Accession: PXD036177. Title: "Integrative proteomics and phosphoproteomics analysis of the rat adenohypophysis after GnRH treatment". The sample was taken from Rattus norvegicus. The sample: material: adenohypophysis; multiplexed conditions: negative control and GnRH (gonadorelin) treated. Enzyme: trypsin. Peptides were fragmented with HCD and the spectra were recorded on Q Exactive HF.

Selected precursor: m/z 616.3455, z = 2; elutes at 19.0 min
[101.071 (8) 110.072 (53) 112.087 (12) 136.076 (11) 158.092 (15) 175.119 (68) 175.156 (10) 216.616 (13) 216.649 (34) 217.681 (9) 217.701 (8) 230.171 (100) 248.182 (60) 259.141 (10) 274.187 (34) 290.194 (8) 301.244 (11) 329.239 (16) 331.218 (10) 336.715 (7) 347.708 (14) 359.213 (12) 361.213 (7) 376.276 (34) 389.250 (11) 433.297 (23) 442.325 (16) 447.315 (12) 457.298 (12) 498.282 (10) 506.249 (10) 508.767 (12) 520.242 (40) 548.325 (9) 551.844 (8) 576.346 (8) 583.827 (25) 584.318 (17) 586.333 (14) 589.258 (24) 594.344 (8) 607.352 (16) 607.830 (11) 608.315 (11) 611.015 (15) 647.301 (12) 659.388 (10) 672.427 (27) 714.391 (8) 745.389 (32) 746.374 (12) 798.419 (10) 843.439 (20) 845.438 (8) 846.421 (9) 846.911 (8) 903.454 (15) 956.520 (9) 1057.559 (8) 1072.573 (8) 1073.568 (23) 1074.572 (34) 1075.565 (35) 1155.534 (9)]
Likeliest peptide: (tmt)-VQEQELTR
Certainty: 99%
Other candidates: none close
Modified residues: a TMT 6/10/11-plex tag on the N-terminus
Calculated monoisotopic mass: 1230.6771 Da
Matched intensity: 31%
Bonds covered: 7 of 7
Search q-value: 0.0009
Observed mass: 1230.676 Da
Order not shown by the fragments: none
Fragment ions: 230.171 -> cleaved tag, 175.119 -> y1, 843.439 -> b5, 607.352 -> parent-H2O²⁺, 329.239 -> b1, 158.092 -> y1-NH3, 903.454 -> y7, 586.333 -> b3, 112.087 -> imm R-NH3, 457.298 -> b2, 607.830 -> parent-NH3²⁺, 389.250 -> y3, 301.244 -> a1, 259.141 -> y2-NH3, 956.520 -> b6, 1057.559 -> b7, 101.071 -> imm Q, 714.391 -> b4